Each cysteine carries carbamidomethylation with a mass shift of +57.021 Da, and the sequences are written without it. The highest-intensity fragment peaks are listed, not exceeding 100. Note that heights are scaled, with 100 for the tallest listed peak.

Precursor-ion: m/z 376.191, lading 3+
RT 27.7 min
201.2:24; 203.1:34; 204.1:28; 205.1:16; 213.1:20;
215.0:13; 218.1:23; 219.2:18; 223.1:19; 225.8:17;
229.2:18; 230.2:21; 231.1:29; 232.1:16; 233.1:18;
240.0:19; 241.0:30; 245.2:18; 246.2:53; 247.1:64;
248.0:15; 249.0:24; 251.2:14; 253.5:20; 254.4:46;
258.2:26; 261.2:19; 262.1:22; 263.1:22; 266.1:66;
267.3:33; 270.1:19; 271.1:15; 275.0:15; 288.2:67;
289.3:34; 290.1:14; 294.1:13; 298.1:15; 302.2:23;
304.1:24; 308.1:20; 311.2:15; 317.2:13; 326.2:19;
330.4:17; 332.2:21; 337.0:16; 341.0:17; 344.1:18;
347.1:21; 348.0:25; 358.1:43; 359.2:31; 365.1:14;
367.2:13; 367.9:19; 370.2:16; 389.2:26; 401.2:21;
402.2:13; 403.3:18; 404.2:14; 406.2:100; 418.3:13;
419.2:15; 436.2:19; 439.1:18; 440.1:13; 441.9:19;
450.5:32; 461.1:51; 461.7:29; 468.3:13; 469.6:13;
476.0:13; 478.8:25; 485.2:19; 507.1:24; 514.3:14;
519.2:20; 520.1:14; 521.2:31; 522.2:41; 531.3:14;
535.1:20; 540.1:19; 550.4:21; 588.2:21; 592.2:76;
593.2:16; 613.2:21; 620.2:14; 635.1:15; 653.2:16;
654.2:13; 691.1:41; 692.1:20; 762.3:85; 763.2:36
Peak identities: 246.2 (y(2) +AR), 406.2 (y(3) +C), 592.2 (y(4) +W), 762.3 (y(6) +AV), 450.5 (y(7)++ +H), 478.8 (y(8)++ +G), 365.1 (b(4)), 436.2 (b(5) +A), 593.2 (y(4) 13C), 763.2 (y(6) 13C)
Sequence: GLGHAVWCAR (0.99)
Modified residues: only the fixed ones
Monoisotopic mass: 1125.5502 Da
Explained intensity: 19%
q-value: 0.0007
Protein: UTP--glucose-1-phosphate uridylyltransferase (gtaB, Q05852)
Protein positions: 109-118
Protein's organism: Bacillus subtilis
Order not shown by the fragments: G1-L2, A9-R10

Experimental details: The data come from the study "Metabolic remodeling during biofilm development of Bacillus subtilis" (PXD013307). Species of origin: Bacillus subtilis subsp. subtilis NCIB 3610 = ATCC 6051 = DSM 10. Sample conditions: strain: NCIB 3610; material: pellicle biofilm cells; time: 32 h. Proteins were proteolysed with trypsin. MS/MS fragmentation: HCD. Fragment m/z values are accurate only to about 0.5.